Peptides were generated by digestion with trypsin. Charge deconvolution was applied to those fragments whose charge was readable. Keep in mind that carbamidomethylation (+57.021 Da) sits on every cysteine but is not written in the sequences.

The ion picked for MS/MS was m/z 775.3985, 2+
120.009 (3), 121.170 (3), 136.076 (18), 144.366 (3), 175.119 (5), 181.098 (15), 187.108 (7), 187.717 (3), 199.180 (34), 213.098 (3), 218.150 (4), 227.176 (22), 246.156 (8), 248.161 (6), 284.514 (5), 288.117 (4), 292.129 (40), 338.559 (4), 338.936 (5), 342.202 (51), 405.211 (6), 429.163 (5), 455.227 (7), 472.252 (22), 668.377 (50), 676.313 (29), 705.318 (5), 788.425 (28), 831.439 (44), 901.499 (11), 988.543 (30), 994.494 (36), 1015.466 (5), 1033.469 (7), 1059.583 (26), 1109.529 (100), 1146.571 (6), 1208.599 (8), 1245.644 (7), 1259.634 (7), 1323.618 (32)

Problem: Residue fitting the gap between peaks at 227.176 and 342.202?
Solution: The peaks are 115.026 apart, matching aspartate (D) with residue mass 115.027.

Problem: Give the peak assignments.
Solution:
m/z 175.119: y(1)
m/z 246.156: y(2)
m/z 472.252: y(4)
m/z 668.377: y(6)
m/z 831.439: y(7)
m/z 994.494: y(8)
m/z 1109.529: y(9)
m/z 1208.599: y(10)
m/z 1323.618: y(11)
m/z 227.176: b(2)
m/z 342.202: b(3)
m/z 455.227: y(4)-NH3
m/z 199.180: a(2)
m/z 136.076: imm(Y)

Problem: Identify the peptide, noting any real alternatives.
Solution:
- IIDVN(+0.98)YYPVPEAR (0.99)

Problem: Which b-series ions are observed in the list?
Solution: b2 and b3.

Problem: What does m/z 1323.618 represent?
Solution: Ion: y(11). m/z: 1323.618. Corresponds to the last 11 residues (DVNYYPVPEAR), charge 1+.

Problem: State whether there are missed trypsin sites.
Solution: Zero missed sites.

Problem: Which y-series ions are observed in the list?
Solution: y1, y2, y4, y6, y7, y8, y9, y10 and y11.